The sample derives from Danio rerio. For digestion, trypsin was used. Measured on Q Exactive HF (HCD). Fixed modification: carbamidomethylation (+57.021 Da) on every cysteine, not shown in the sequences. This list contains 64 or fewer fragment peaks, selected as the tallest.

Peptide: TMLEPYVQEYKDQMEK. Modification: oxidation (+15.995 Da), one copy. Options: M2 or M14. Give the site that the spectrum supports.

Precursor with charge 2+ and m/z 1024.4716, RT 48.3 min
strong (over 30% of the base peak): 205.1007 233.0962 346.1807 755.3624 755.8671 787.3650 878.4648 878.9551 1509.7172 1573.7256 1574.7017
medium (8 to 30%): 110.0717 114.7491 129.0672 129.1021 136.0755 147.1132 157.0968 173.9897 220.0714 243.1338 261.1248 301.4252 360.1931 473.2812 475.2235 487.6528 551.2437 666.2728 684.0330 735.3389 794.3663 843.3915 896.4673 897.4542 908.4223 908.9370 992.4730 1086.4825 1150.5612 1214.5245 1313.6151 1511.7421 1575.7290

A fit to b2 at 233.0962, y12++ at 787.3650 and y12 at 1573.7256 is obtained with M14 and not with M2. The position is M14, as in TMLEPYVQEYKDQM[Oxidation]EK.

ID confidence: 99%
Peak assignments: 233.0962 [b2]; 1573.7256 [y12]; 787.3650 [y12++]; 346.1807 [b3]; 1509.7172 [y12-CH4SO]; 205.1007 [a2]; 755.8671 [y12-CH4SO++ iso1]; 755.3624 [y12-CH4SO++]; 243.1338 [LE internal]; 992.4730 [prec-CH4SO++]; 475.2235 [b4]; 908.4223 [y14++]; 261.1248 [PY internal]; 360.1931 [PYV internal]; 1086.4825 [y8]; 147.1132 [y1]; 666.2728 [y5]; 1214.5245 [y9]; 1313.6151 [y10]; 136.0755 [Imm-Y]; 794.3663 [y6]; 129.1021 [y1-H2O]; 735.3389 [b6]; 551.2437 [y4]